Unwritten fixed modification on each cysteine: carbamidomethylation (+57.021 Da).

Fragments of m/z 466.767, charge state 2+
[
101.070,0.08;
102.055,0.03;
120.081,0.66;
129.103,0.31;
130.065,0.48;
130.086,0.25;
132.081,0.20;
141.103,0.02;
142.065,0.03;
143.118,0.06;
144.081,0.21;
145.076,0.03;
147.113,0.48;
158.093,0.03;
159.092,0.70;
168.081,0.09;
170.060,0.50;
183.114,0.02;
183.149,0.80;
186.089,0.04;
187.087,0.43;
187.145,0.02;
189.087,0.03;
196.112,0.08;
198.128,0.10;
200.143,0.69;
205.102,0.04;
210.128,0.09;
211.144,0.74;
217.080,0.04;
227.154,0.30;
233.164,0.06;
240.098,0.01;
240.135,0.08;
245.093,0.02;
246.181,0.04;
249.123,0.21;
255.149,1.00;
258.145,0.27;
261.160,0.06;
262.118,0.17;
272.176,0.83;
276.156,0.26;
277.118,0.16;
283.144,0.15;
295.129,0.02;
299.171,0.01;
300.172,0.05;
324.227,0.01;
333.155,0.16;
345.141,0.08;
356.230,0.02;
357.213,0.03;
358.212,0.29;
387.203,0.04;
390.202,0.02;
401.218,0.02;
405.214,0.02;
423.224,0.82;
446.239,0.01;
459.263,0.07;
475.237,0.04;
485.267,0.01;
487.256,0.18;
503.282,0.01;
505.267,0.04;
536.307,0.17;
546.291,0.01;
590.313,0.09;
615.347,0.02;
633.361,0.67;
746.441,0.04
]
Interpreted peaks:
147.113,y1
276.156,y2
423.224,y3
536.307,y4
633.361,y5
746.441,y6
300.172,b2
129.103,y1-H2O
130.086,y1-NH3
258.145,y2-H2O
405.214,y3-H2O
615.347,y5-H2O
272.176,a2
324.227,internal LPI
358.212,internal PIF
390.202,internal IFE
487.256,internal PIFE
102.055,immonium E
120.081,immonium F
159.092,immonium W
Possible sequences:
1) WLPIFEK (confident, 99%)
Mods: none
Bonds covered: 6 of 6
Neutral mass: 931.519 Da
Likely also present: FNAIFTLSEQVK (3+), giving y2 246.181, b2 262.118, b3 333.155, b4 446.239, y4 503.282, y5 590.313

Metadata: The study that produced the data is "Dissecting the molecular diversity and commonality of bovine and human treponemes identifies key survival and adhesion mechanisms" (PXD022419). Recorded for this sample: material: cell pellet. Peptides were produced with trypsin as the protease. Recorded on Q Exactive.